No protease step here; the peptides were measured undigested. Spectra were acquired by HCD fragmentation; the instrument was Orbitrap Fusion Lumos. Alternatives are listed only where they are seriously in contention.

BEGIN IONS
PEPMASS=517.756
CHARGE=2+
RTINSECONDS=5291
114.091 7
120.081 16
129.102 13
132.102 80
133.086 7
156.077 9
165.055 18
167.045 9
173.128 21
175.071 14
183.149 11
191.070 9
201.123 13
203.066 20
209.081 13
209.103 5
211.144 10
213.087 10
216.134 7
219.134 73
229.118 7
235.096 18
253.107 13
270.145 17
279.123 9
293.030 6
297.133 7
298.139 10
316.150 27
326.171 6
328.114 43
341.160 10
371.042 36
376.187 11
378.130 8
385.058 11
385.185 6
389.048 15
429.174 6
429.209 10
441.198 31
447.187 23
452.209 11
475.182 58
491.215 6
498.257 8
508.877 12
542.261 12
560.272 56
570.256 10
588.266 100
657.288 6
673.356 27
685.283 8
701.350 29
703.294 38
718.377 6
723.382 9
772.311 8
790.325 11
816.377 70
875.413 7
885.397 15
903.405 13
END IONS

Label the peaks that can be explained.
588.266 b5+, 132.102 y1+, 219.134 y2+, 816.377 b7+, 475.182 int(PDDF), 560.272 a5+, 328.114 int(PDD), 703.294 int(PDDFID), 441.198 b4+, 701.350 b6+, 316.150 y3-H2O+, 673.356 a6+, 203.066 int(DS), 120.081 imm. F, 885.397 b8-H2O+, 175.071 int(DS-CO), 201.123 y2-H2O+, 903.405 b8+, 183.149 a2+, 376.187 int(DFI), 211.144 b2+, 213.087 int(PD), 570.256 b5-H2O+, 378.130 int(DDF), 229.118 int(ID), 875.413 a8+, 114.091 y1-H2O+, 326.171 b3+, 491.215 int(DDFI)

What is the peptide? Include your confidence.
* LPDDFIDSL (prob. 98%)

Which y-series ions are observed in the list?
y1 and y2.

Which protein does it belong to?
Neurolysin, mitochondrial (NLN, Q9BYT8), residues 223 to 231.

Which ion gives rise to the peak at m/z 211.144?
For m/z 211.144, the assignment is b2+: the first 2 residues (LP), charge 1+.